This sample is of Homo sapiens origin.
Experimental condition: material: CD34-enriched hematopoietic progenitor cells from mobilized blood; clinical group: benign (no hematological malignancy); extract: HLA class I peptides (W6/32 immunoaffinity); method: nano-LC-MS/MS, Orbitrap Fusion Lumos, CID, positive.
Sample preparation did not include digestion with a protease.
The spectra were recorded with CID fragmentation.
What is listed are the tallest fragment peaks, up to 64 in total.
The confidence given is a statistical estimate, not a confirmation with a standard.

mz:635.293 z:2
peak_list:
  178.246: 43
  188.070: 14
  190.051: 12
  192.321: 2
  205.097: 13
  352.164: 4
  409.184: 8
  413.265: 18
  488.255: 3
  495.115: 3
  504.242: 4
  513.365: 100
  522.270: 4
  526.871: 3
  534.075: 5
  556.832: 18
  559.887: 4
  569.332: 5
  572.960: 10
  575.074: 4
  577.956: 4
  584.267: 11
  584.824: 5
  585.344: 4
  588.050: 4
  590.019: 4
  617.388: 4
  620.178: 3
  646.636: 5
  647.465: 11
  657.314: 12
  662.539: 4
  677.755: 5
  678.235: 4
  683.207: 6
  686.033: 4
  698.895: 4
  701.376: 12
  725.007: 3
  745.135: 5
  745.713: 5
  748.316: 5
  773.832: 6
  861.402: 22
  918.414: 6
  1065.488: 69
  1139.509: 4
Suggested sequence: QEFVEDLGFW
Estimated confidence: high, 99%
PTMs: none
Molecular formula: C61H80N12O18
Monoisotopic mass: 1268.5714 Da
Matched intensity: 27%
Cleavages seen: 5 of 9
Neutral mass: 1268.571 Da
Labelled peaks: {"y1 +W": 205.10, "y2 +F": 352.16, "y3 +G": 409.18, "y4 +L": 522.27, "b4": 504.24, "b6 +ED": 748.32, "b7 +L": 861.40, "b8 +G": 918.41, "b9 +F": 1065.49}